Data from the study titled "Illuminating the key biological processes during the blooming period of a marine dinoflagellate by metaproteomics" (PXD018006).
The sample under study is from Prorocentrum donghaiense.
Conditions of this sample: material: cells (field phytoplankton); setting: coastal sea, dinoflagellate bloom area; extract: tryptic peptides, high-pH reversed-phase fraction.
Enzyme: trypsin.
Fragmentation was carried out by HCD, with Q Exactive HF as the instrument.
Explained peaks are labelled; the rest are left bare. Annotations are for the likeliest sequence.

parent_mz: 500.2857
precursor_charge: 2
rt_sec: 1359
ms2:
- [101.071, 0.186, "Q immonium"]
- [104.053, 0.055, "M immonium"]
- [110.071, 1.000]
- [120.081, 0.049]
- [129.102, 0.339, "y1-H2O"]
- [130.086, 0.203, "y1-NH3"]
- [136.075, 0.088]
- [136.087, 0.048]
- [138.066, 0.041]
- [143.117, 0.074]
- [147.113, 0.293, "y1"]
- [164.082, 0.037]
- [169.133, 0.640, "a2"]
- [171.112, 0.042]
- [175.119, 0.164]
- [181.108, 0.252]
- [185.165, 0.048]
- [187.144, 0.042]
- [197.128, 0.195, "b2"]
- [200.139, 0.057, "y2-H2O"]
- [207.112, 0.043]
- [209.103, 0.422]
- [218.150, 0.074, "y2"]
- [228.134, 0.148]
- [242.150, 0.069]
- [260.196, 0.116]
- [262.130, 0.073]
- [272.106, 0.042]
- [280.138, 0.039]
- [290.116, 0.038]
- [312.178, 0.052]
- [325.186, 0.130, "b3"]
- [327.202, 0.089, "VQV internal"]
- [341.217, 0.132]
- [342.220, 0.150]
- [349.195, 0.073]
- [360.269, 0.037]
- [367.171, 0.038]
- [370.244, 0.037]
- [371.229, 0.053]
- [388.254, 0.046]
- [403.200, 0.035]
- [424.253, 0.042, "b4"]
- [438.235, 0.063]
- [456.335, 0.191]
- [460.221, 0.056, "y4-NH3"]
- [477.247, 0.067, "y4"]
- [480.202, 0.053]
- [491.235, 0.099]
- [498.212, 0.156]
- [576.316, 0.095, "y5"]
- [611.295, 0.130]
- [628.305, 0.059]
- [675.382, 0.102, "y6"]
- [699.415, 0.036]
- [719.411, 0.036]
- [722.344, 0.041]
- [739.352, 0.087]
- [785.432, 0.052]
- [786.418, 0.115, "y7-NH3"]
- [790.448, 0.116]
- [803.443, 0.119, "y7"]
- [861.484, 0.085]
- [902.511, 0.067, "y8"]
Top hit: PVQVVQMAK
Match probability: 0.99
Next best: nothing close
Modifications: none | Calculated mass: 998.5583 Da | Precursor mass error: -1.4 ppm | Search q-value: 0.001